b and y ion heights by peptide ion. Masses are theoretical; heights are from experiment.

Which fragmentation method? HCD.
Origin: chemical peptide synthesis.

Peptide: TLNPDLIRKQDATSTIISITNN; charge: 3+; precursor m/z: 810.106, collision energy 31
[133.061,0.593] <y1>
[215.139,1.000] <b2>
[247.104,0.751] <y2>
[329.182,0.473] <b3>
[348.151,0.635] <y3>
[461.235,0.071] <y4>
[541.262,0.065] <b5>
[548.267,0.071] <y5>
[647.859,0.060] <b11^2>
[654.346,0.111] <b6>
[661.352,0.061] <y6>
[683.378,0.032] <b12^2>
[733.902,0.037] <b13^2>
[767.430,0.092] <b7>
[777.418,0.305] <b14^2>
[827.942,0.293] <b15^2>
[875.483,0.214] <y8>
[884.484,0.494] <b16^2>
[923.531,0.096] <b8>
[941.026,0.262] <b17^2>
[984.542,0.344] <b18^2>
[1041.084,0.059] <b19^2>
[1050.568,0.050] <y19^2>
[1091.608,0.054] <b20^2>
[1107.590,0.059] <y20^2>
[1148.629,0.043] <b21^2>
[1179.684,0.039] <b10>
[1294.711,0.055] <b11>
[1365.749,0.027] <b12>

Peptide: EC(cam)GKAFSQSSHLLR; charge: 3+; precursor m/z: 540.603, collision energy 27
[175.119,0.099] <y1>
[269.677,0.172] <y4^2>
[288.203,0.107] <y2>
[290.081,0.145] <b2>
[313.193,0.103] <y5^2>
[347.102,0.015] <b3>
[356.709,0.171] <y6^2>
[401.287,0.233] <y3>
[420.738,0.050] <y7^2>
[464.254,0.225] <y8^2>
[537.788,0.226] <y9^2>
[538.346,0.262] <y4>
[546.234,0.026] <b5>
[573.307,0.539] <y10^2>
[610.262,0.066] <b11^2>
[625.378,0.253] <y5>
[637.354,0.148] <y11^2>
[665.865,1.000] <y12^2>
[712.410,0.487] <y6>
[745.880,0.137] <y13^2>
[840.469,0.077] <y7>
[927.501,0.129] <y8>
[1074.569,0.045] <y9>
[1145.606,0.021] <y10>

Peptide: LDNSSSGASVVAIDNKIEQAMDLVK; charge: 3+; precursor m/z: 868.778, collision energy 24
[147.113,0.034] <y1>
[229.118,0.349] <b2>
[246.181,0.035] <y2>
[343.161,0.235] <b3>
[359.265,0.065] <y3>
[430.193,0.218] <b4>
[474.292,0.029] <y4>
[517.225,0.073] <b5>
[587.829,0.011] <y10^2>
[604.257,0.038] <b6>
[605.333,0.022] <y5>
[644.850,0.086] <y11^2>
[676.370,0.037] <y6>
[702.364,0.104] <y12^2>
[732.316,0.038] <b8>
[758.906,0.094] <y13^2>
[794.424,0.207] <y14^2>
[804.428,0.064] <y7>
[819.348,0.012] <b9>
[836.431,0.023] <b17^2>
[843.958,0.271] <y15^2>
[893.493,0.121] <y16^2>
[900.952,0.012] <b18^2>
[918.416,0.014] <b10>
[933.471,0.075] <y8>
[937.009,0.375] <y17^2>
[972.527,0.200] <y18^2>
[1001.038,0.642] <y19^2>
[1017.485,0.022] <b11>
[1044.554,1.000] <y20^2>
[1046.555,0.092] <y9>
[1088.070,0.979] <y21^2>
[1131.586,0.500] <y22^2>
[1180.076,0.079] <b23^2>
[1188.607,0.483] <y23^2>
[1201.606,0.019] <b13>
[1229.610,0.017] <b24^2>
[1246.121,0.234] <y24^2>
[1288.693,0.029] <y11>
[1403.720,0.045] <y12>
[1516.804,0.014] <y13>
[1587.841,0.043] <y14>
[1686.909,0.012] <y15>

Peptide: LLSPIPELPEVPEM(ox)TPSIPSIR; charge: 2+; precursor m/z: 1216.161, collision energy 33
[175.119,0.103] <y1>
[227.175,0.287] <b2>
[314.207,0.131] <b3>
[411.260,0.272] <b4>
[472.288,0.461] <y4>
[524.344,0.100] <b5>
[769.457,0.300] <y7>
[784.903,0.162] <y14^2>
[954.493,0.295] <y17^2>
[1243.635,0.871] <y11>
[1342.703,0.172] <y12>
[1568.799,1.000] <y14>
[1681.883,0.152] <y15>
[1907.978,0.360] <y17>

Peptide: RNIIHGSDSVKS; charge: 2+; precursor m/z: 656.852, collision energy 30
[106.050,0.033] <y1>
[234.145,0.569] <y2>
[333.213,0.050] <y3>
[384.235,0.073] <b3>
[420.245,0.135] <y4>
[447.233,0.375] <b8^2>
[490.749,0.939] <b9^2>
[497.319,0.274] <b4>
[540.283,0.266] <b10^2>
[604.331,1.000] <b11^2>
[634.378,0.333] <b5>
[679.326,0.182] <y7>
[691.400,0.075] <b6>
[816.385,0.103] <y8>
[893.459,0.351] <b8>
[980.491,0.176] <b9>
[1079.559,0.723] <b10>

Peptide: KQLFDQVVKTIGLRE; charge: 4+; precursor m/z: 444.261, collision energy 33
[148.060,0.040] <y1>
[209.126,0.012] <y3^2>
[237.637,0.028] <y4^2>
[257.161,0.094] <b2>
[304.162,0.125] <y2>
[316.674,0.022] <b5^2>
[370.245,0.418] <b3>
[408.751,0.308] <y7^2>
[417.246,0.132] <y3>
[458.285,0.225] <y8^2>
[474.267,0.906] <y4>
[507.819,0.148] <y9^2>
[517.313,0.179] <b4>
[571.848,0.046] <y10^2>
[587.351,0.348] <y5>
[629.362,0.064] <y11^2>
[632.340,0.203] <b5>
[688.399,1.000] <y6>
[760.399,0.148] <b6>
[816.494,0.311] <y7>
[915.562,0.080] <y8>
[958.536,0.031] <b8>

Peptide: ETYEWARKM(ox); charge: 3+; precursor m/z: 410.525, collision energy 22
[166.053,0.062] <y1>
[225.628,0.015] <y3^2>
[231.098,0.012] <b2>
[261.147,0.100] <y4^2>
[294.148,0.007] <y2>
[354.187,0.504] <y5^2>
[418.708,0.635] <y6^2>
[450.249,0.019] <y3>
[500.239,1.000] <y7^2>
[521.286,0.054] <y4>
[532.762,0.007] <b8^2>
[550.763,0.126] <y8^2>
[707.366,0.068] <y5>
[836.408,0.015] <y6>

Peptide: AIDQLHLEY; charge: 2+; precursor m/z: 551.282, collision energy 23
[182.081,0.226] <y1>
[185.128,0.322] <b2>
[300.155,0.059] <b3>
[311.124,0.016] <y2>
[396.224,0.005] <b7^2>
[424.208,0.014] <y3>
[428.214,0.029] <b4>
[459.222,0.036] <y7^2>
[460.745,0.104] <b8^2>
[515.764,0.060] <y8^2>
[541.298,0.025] <b5>
[561.267,0.083] <y4>
[674.351,0.076] <y5>
[678.357,0.037] <b6>
[791.441,0.045] <b7>
[802.409,0.082] <y6>
[917.436,1.000] <y7>
[920.484,0.284] <b8>
[1030.520,0.020] <y8>

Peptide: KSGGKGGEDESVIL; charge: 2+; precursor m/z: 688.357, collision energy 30
[132.102,0.031] <y1>
[216.134,0.031] <b2>
[245.186,0.455] <y2>
[330.177,0.016] <b4>
[344.254,0.014] <y3>
[351.182,0.007] <b8^2>
[408.696,0.084] <b9^2>
[458.272,0.069] <b5>
[473.217,0.101] <b10^2>
[515.294,0.015] <b6>
[516.733,0.480] <b11^2>
[566.267,1.000] <b12^2>
[572.315,0.014] <b7>
[622.810,0.442] <b13^2>
[701.358,0.062] <b8>
[816.385,0.096] <b9>
[945.427,0.106] <b10>
[1032.459,0.179] <b11>
[1103.558,0.059] <y11>
[1131.528,0.678] <b12>
[1160.579,0.012] <y12>
[1244.612,0.036] <b13>
[1247.611,0.027] <y13>